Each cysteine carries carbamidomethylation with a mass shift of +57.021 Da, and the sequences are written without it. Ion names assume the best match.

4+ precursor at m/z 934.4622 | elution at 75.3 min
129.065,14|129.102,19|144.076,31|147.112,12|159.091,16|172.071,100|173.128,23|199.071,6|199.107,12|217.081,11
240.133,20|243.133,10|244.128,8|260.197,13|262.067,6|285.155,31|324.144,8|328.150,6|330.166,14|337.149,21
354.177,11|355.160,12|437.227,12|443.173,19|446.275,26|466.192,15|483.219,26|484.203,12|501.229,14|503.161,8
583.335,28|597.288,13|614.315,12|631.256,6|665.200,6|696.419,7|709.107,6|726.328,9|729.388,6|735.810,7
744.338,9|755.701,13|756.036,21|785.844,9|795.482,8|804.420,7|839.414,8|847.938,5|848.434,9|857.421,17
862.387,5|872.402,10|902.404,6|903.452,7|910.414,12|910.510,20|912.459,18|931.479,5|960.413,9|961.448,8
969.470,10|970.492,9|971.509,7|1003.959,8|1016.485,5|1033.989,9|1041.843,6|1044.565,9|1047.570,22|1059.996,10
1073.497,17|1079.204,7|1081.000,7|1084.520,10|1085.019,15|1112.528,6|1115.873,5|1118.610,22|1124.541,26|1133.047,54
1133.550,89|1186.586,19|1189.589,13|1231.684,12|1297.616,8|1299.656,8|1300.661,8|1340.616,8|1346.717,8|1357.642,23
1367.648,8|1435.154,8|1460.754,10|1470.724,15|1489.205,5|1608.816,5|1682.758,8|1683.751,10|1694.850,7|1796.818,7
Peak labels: y1 147.112, y2 260.197, y3 446.275, y4 583.335, y5 696.419, y6 795.482, y7 910.510, y8 1047.570, y9 1118.610, y10 1231.684, y11 1346.717, y12 1460.754, y13++ 804.420, y14 1694.850, y14++ 847.938, y16++ 969.470, y17++ 1033.989, y18++ 1084.520, y19++ 1133.047, y19+++ 755.701, y20++ 1189.589, b1 172.071, b2 285.155, b4 501.229, b5 614.315, b7 872.402, b11 1357.642, b12 1470.724, y1-H2O 129.102, y14-NH3++ 839.414, y15-NH3++ 903.452, y19-NH3++ 1124.541, y27-H2O++ 1608.816, b3-H2O 354.177, b3-NH3 355.160, b4-H2O 483.219, b4-NH3 484.203, b5-NH3 597.288, b6-NH3 726.328, b11-NH3 1340.616, a1 144.076, internal SE-H2O 199.071, internal PT 199.107, internal SE 217.081, internal EI 243.133, internal DK 244.128, internal HW 324.144, internal PTE 328.150, internal LSE 330.166, internal IHW 437.227, internal PTED 443.173, internal EEED 503.161, immonium W 159.091, y19+++ M+1 756.036, y14++ M+1 848.434, y18++ M+1 1085.019, y19++ M+1 1133.550
Possible sequences:
  (carb)-QLSEIEEEDKLLPTEDQSFNDLAHDVIHWIK (confidence 99%)
Molecular formula: C165H252N42O57
Calculated mass: 3733.8111 Da
Mass error: +2.3 ppm
Share of listed intensity explained: 70%
Bond coverage: 24 of 30
Source protein: Nesprin-2 (SYNE2, Q8WXH0)
Protein positions: 2028-2058
Protein's organism: Homo sapiens
Observed mass: 3733.820 Da
Residues whose order the peaks leave open: S3-E4, E8-L11, D16-Q17

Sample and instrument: The biological material was derived from Homo sapiens. Sample conditions: clinical group: histologically normal; time: fetal; material: testis; extract: basic reversed-phase peptide fractionation; method: basic reversed-phase fractionation, LTQ Orbitrap Elite; fraction: 09. Proteins were digested with trypsin. The fragmentation method was HCD.